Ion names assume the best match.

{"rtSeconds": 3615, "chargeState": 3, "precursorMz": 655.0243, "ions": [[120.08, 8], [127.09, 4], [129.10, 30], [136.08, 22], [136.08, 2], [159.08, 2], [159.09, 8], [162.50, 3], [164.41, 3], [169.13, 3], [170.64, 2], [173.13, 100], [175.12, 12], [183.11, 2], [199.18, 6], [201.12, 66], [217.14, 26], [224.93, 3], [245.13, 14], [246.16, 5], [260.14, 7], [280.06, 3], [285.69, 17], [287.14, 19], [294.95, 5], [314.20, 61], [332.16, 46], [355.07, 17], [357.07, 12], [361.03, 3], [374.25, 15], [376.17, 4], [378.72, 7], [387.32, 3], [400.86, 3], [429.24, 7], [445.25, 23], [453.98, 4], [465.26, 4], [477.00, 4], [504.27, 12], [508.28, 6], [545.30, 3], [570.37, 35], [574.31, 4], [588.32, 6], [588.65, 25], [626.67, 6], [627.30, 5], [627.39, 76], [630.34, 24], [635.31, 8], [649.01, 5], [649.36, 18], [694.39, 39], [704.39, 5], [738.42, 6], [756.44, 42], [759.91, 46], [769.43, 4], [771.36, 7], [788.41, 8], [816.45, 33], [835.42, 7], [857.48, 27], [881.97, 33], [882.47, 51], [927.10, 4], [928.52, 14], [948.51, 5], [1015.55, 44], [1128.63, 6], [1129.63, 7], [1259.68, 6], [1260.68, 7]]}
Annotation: 175.12 y1 +R; 246.16 y2 +A; 374.25 y3 +K; 570.37 y5 +PV; 285.69 y5 2+; 627.39 y6 +G; 314.20 y6 2+; 756.44 y7 +E; 378.72 y7 2+; 857.48 y8 +T; 429.24 y8 2+; 928.52 y9 +A; 1015.55 y10 +S; 508.28 y10 2+; 1128.63 y11 +I; 1259.68 y12 +M; 630.34 y12 2+; 694.39 y13 2+ +K; 759.91 y14 2+ +M; 816.45 y15 2+ +I; 881.97 y16 2+ +M; 588.32 y16 3+; 201.12 b2 +SL; 332.16 b3 +M; 445.25 b4 +I; 835.42 b7 +MKM; 948.51 b8 +I; 738.42 y7-H2O; 183.11 b2-H2O; 173.13 a2; 649.01 parent-H2O 3+; 159.08 int. SA; 217.14 int. LM-CO; 245.13 int. LM; 260.14 int. MK; 376.17 int. MIM; 504.27 int. MIMK; 882.47 y16 2+ isotope; 1129.63 y11 isotope; 1260.68 y12 isotope
Candidates, best first:
1) SLMIMKMISATEGPVKAR | very high, 99%
Mods: none
Calculated monoisotopic mass: 1962.0464 Da
Error: +2.4 ppm
Share of listed intensity explained: 78%
Backbone bonds with an ion: 15 of 17
Measured neutral mass: 1962.051 Da
Residues the ladder does not order: S1-L2, P14-V15

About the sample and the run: The analysed material came from Homo sapiens. Enzymatic digestion was performed using trypsin. Peptide fragmentation: HCD.